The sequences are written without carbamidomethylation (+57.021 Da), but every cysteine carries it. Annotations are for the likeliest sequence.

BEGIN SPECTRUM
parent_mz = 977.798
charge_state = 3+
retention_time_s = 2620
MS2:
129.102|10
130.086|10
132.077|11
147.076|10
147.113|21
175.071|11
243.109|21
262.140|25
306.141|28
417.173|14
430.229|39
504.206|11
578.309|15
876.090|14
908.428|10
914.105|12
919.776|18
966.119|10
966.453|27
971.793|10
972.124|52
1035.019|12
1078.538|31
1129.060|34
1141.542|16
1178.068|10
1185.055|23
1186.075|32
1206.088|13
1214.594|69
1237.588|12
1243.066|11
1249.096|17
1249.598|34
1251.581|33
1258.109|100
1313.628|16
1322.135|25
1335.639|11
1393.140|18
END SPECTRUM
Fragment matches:
| m/z | ion |
|---|---|
| 147.113 | y(1)+ |
| 262.140 | y(2)+ |
| 430.229 | y(4)+ |
| 578.309 | y(12)++ |
| 1035.019 | y(21)++ |
| 1078.538 | y(22)++ |
| 1129.060 | y(23)++ |
| 1186.075 | y(24)++ |
| 1214.594 | y(25)++ |
| 1258.109 | y(26)++ |
| 1322.135 | y(27)++ |
| 919.776 | y(28)+++ |
| 175.071 | b(2)+ |
| 417.173 | b(4)+ |
| 504.206 | b(5)+ |
| 1251.581 | b(26)++ |
| 1393.140 | b(29)++ |
| 129.102 | y(1)-H2O+ |
| 130.086 | y(1)-NH3+ |
| 1206.088 | y(25)-NH3++ |
| 1249.096 | y(26)-H2O++ |
| 1249.598 | y(26)-NH3++ |
| 1313.628 | y(27)-NH3++ |
| 1243.066 | b(26)-NH3++ |
| 147.076 | a(2)+ |
| 971.793 | precursor-H2O+++ |
| 972.124 | precursor-NH3+++ |
| 243.109 | int NQ |
Peptide candidates:
1. SSNQSGNTSLNASGAERDEARGAGLAPADK (90%)
Chemical formula: C115H191N41O49 | Calculated mass: 2930.3714 Da | Bonds covered: 12 of 29 | Source protein: Enhancer of mRNA-decapping protein 4 isoform X1 (LOC113501101, A0A7E5WB31)

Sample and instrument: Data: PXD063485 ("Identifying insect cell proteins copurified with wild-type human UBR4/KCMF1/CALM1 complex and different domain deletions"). This one is from Trichoplusia ni. Sample conditions: strain: High Five cells; material: purified recombinant human UBR4/KCMF1/CALM1 complex with copurified insect proteins; extract: HisTrap affinity and size-exclusion purification. Protease used: trypsin. Data were collected with HCD fragmentation on Orbitrap Exploris 480.